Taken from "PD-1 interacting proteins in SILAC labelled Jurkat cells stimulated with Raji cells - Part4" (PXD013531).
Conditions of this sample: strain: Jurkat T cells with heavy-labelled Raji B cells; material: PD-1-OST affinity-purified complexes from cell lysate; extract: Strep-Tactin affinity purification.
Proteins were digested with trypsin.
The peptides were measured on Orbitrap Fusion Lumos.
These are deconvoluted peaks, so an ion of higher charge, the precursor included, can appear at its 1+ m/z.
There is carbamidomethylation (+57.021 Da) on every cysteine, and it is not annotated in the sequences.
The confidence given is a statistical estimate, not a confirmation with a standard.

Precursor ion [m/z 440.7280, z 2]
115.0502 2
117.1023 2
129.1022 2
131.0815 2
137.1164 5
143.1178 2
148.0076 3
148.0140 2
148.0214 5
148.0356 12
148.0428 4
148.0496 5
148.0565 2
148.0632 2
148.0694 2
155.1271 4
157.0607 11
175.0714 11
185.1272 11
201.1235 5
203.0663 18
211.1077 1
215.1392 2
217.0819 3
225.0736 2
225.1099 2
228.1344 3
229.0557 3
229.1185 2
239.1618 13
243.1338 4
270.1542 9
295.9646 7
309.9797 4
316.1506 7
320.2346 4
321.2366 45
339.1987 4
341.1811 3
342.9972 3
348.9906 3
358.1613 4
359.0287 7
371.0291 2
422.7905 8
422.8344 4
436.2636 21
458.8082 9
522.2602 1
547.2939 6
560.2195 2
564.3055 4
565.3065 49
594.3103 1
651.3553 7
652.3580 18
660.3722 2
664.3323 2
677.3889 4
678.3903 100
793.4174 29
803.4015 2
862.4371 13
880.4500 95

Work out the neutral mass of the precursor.
That works out to 879.441 Da: (m/z − 1.00728) × 2.

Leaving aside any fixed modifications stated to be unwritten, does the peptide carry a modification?
Reportable modification: yes; a heavy SILAC label on K6 and a heavy SILAC label on R7.

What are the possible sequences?
SDLEDK[Label:13C(6)15N(2)]R[Label:13C(6)15N(4)] (confidence 99%)

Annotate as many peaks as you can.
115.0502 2 n/a
117.1023 2 n/a
129.1022 2 n/a
131.0815 2 n/a
137.1164 5 n/a
143.1178 2 n/a
148.0076 3 n/a
148.0140 2 n/a
148.0214 5 n/a
148.0356 12 n/a
148.0428 4 n/a
148.0496 5 n/a
148.0565 2 n/a
148.0632 2 n/a
148.0694 2 n/a
155.1271 4 n/a
157.0607 11 n/a
175.0714 11 a2
185.1272 11 y1
201.1235 5 internal-DL-CO
203.0663 18 b2
211.1077 1 n/a
215.1392 2 internal-LE-CO
217.0819 3 n/a
225.0736 2 n/a
225.1099 2 n/a
228.1344 3 n/a
229.0557 3 n/a
229.1185 2 internal-DL
239.1618 13 n/a
243.1338 4 internal-LE
270.1542 9 n/a
295.9646 7 n/a
309.9797 4 n/a
316.1506 7 b3
320.2346 4 n/a
321.2366 45 y2
339.1987 4 n/a
341.1811 3 n/a
342.9972 3 n/a
348.9906 3 n/a
358.1613 4 internal-DLE
359.0287 7 n/a
371.0291 2 n/a
422.7905 8 n/a
422.8344 4 n/a
436.2636 21 y3
458.8082 9 n/a
522.2602 1 n/a
547.2939 6 y4-H2O
560.2195 2 b5
564.3055 4 n/a
565.3065 49 y4
594.3103 1 n/a
651.3553 7 n/a
652.3580 18 n/a
660.3722 2 n/a
664.3323 2 n/a
677.3889 4 n/a
678.3903 100 y5
793.4174 29 y6
803.4015 2 n/a
862.4371 13 n/a
880.4500 95 prec

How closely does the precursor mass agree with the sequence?
By calculation the m/z is 440.7281, which means an error of -0.3 ppm.

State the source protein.
Ras-related protein Ral-A (RALA, P11233), residues 129 to 135.